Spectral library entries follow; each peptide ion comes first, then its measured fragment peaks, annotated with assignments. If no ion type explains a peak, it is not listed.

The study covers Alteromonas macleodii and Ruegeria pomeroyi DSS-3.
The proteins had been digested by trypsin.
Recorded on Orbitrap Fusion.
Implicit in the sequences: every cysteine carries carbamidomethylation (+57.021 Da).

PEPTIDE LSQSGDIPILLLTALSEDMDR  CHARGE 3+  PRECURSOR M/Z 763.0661
• m/z 173.091 I 12 <TA internal>
• m/z 175.119 I 50 <y1>
• m/z 183.149 I 20 <IP-CO internal>
• m/z 199.180 I 14 <IL-CO internal>
• m/z 201.123 I 13 <b2>
• m/z 211.143 I 16 <IP internal>
• m/z 216.097 I 7 <SQ internal>
• m/z 227.176 I 8 <IL internal>
• m/z 260.087 I 6 <SGD internal>
• m/z 311.171 I 7 <b3-H2O>
• m/z 324.228 I 22 <IPI internal>
• m/z 421.188 I 40 <y3>
• m/z 437.313 I 16 <IPIL internal>
• m/z 536.214 I 30 <y4>
• m/z 570.249 I 20 <b6-H2O>
• m/z 588.263 I 19 <b6>
• m/z 665.256 I 34 <y5>
• m/z 683.336 I 18 <b7-H2O>
• m/z 701.345 I 33 <b7>
• m/z 752.287 I 100 <y6>
• m/z 798.397 I 18 <b8>
• m/z 865.370 I 89 <y7>
• m/z 893.477 I 7 <b9-H2O>
• m/z 911.491 I 33 <b9>
• m/z 936.411 I 60 <y8>
• m/z 1024.571 I 45 <b10>
• m/z 1037.456 I 85 <y9>
• m/z 1132.543 I 13 <y10-H2O>
• m/z 1137.655 I 20 <b11>
• m/z 1150.535 I 38 <y10>
• m/z 1245.606 I 6 <y11-H2O>
• m/z 1263.616 I 7 <y11>
How sure: confident, 99%